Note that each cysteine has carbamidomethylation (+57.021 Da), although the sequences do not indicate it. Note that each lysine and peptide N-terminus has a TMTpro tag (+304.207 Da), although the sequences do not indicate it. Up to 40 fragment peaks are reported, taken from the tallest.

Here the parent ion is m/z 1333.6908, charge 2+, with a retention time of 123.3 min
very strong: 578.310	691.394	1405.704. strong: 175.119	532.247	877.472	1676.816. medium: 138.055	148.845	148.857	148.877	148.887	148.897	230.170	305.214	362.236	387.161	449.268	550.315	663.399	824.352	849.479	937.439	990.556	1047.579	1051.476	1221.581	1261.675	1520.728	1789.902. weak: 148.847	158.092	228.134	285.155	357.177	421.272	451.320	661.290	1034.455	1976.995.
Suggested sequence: GSELWLGVDALGLNIYEQNDR, probability 99%
Modifications: only the fixed ones
Formula: C112[13C]7H185N29[15N]2O38
Calculated monoisotopic mass: 2665.3672 Da
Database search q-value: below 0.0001
Neutral mass: 2665.367 Da
Peak identities: y1-NH3 158.092, y1 175.119, internal LN 228.134, internal GLN 285.155, whole tag 305.214, internal DALG 357.177, b1 362.236, y3-NH3 387.161, a2 421.272, b2 449.268, y4 532.247, a3 550.315, b3 578.310, y5 661.290, a4 663.399, b4 691.394, y6 824.352, a5 849.479, b5 877.472, y7 937.439, b6 990.556, y8-NH3 1034.455, b7 1047.579, y8 1051.476, y10 1221.581, b9 1261.675, y12 1405.704, y13 1520.728, y15 1676.816, y16 1789.902

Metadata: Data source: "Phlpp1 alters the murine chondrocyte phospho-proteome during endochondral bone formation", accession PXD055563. The analysed material came from Mus musculus. Digestion was done with trypsin. The measurements were made on Orbitrap Fusion Lumos.